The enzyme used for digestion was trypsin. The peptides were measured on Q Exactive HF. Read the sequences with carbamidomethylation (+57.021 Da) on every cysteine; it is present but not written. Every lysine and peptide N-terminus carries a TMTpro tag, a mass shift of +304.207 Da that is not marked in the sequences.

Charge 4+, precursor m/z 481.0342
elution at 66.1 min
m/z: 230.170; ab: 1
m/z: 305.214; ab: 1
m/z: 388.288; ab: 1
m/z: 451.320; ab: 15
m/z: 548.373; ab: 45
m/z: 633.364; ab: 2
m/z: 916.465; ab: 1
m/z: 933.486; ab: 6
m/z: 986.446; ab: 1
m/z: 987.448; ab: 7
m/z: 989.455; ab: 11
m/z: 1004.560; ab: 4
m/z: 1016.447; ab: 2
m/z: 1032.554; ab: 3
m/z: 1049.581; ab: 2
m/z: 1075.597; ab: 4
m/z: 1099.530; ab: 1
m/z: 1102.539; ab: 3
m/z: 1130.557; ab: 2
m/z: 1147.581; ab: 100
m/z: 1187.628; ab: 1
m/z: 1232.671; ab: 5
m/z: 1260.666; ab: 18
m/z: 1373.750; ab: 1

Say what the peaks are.
mz,ion
451.320,y(1)
548.373,y(2)
633.364,b(3)
933.486,b(5)
1032.554,b(6)
1147.581,b(7)
1260.666,b(8)
1373.750,b(9)
916.465,b(5)-NH3
1130.557,b(7)-NH3
1004.560,a(6)
1232.671,a(8)
305.214,tag ion

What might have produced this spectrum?
GRDWNVDLIPK (almost certain)